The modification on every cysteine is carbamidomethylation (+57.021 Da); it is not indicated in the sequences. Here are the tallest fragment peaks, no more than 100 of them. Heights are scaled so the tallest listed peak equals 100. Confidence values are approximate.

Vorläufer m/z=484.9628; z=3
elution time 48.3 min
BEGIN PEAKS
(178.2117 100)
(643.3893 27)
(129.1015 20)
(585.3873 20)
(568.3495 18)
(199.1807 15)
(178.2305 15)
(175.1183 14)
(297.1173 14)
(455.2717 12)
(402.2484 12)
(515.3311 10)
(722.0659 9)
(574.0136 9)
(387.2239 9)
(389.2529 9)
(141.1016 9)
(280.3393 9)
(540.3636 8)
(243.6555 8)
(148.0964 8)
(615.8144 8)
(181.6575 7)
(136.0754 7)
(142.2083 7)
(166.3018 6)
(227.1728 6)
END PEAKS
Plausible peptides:
- RINALK(gg)QLQVR (confidence 0.99)
Modified residues: a diglycine remnant of ubiquitin on K6
Molecular formula: C62H113N23O17
Precursor mass error: -1.3 ppm
Explained intensity: 26%
Protein: Nucleosome assembly protein 1-like 4 (NAP1L4, Q99733)
Protein positions: 66-76
Measured neutral mass: 1451.867 Da
Residues the ladder does not order: R1-A4, Q9-V10
What each peak is: 175.12 (y1), 402.25 (y3), 515.33 (y4), 643.39 (y5), 455.27 (b4), 568.35 (b5), 540.36 (a5)

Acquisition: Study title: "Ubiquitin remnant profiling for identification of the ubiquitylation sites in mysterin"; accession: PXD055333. Organism: Homo sapiens. Experimental condition: strain: HEK293T; material: cells; genotype: mysterin RING finger mutant (H4014N) overexpression; extract: K-ε-GG ubiquitin remnant peptide enrichment. Digestion enzyme: trypsin. Mass spectrometer: Orbitrap Fusion Lumos. Fragmentation method: HCD.